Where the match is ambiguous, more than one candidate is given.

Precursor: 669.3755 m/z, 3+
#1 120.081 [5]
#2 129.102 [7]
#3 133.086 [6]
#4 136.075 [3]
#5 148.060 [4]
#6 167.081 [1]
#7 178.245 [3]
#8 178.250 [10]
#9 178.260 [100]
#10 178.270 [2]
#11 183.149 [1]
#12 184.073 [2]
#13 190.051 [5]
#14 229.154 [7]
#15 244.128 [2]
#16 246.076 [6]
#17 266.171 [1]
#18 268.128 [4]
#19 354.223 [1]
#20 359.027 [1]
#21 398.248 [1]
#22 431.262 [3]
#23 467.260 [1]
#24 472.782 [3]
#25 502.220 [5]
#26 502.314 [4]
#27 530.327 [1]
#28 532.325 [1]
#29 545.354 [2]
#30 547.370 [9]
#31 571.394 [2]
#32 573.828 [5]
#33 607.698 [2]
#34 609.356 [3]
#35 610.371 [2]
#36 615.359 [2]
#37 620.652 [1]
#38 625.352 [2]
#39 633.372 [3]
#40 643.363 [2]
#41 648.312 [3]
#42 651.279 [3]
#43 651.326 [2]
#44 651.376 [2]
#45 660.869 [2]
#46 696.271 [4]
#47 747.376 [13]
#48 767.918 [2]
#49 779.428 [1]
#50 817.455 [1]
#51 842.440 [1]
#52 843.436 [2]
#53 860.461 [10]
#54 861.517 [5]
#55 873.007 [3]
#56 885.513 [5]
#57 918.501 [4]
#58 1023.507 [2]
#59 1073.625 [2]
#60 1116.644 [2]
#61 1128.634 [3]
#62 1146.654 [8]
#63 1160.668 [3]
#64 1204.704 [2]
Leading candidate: NKNSFGVIPSTPLAIHTPL (prob. 90%)
Modified residues: none | Mass error: +2.5 ppm | Bonds covered: 7 of 18 | Source protein: AP-2 complex subunit beta (AP2B1, P63010) | Residues: 758-776 | Organism: Homo sapiens | Stretches of unproven order: N1-G6, P9-T11, P12-L13, A14-I15, H16-T17, P18-L19
Ions assigned: imm F = 120.081; y2 = 229.154; y8++ = 431.262; y4 = 467.260; y9-H2O++ = 472.782; internal-PLAIH = 532.325; y11++ = 573.828; y6-H2O = 633.372; b6 = 648.312; y6 = 651.376; b7 = 747.376; b8-NH3 = 843.436; b8 = 860.461; y8 = 861.517; y11-H2O = 1128.634; y11 = 1146.654

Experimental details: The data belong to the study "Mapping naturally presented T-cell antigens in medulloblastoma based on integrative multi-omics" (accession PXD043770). Sampled organism(s): Homo sapiens. Tissue lysed in CHAPS buffer; HLA-I (W6/32) and HLA-II (Tü39/L243) immunoaffinity purification, TFA elution, ultrafiltration; some ZipTip C18 desalted, others direct injection; label-free DDA on Orbitrap Fusion Lumos. Recorded for this sample: material: brain tumor tissue; clinical group: medulloblastoma; extract: HLA class II immunoprecipitation (Tü39 and L243). These peptides were analyzed without prior protease digestion. Run on Orbitrap Fusion Lumos, fragmented with HCD.